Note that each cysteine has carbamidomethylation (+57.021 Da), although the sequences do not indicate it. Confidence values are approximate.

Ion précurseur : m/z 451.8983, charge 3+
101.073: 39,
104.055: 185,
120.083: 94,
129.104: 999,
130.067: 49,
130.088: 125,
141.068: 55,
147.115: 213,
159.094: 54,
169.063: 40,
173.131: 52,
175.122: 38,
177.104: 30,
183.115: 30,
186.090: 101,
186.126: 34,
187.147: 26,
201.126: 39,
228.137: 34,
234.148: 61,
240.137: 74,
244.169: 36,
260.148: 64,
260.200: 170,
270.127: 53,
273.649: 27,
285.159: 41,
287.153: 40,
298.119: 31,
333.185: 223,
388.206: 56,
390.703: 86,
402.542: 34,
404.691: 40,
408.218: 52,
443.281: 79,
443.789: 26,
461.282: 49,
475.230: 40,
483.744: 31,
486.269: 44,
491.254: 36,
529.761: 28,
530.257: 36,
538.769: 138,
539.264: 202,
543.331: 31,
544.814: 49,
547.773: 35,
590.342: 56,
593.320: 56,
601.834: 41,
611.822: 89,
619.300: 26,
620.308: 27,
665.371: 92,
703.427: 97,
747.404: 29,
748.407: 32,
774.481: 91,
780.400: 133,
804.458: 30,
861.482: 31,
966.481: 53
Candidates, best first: {"MKQWN[Deamidated]GFKGEK": "99%"}
Calculated mass: 1352.6547 Da | Error: +13.5 ppm | Matched intensity: 62% | Bond coverage: 7 of 10 | Protein: Formate acetyltransferase (pflB, A0AAW9KBM5) | Location: 1-11 | Precursor neutral mass: 1352.673 Da | Order not fixed by the main ion series: G6-F7, K8-E10
Peak labels:
mz,ion
101.073,Imm-Q
104.055,Imm-M
120.083,Imm-F
129.104,y1-H2O
130.088,y1-NH3
147.115,y1
159.094,Imm-W
186.126,KG internal
260.148,b2
333.185,y6++
388.206,b3
390.703,y7++
408.218,y10+++
461.282,y4
475.230,y8-NH3++
483.744,y8++
538.769,y9-H2O++
539.264,y9-NH3++
547.773,y9++
590.342,y5-H2O
611.822,y10++
665.371,y6
780.400,y7
966.481,y8

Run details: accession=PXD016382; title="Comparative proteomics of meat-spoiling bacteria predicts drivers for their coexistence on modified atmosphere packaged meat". Enzyme: trypsin. Setup: Q Exactive HF-X, HCD.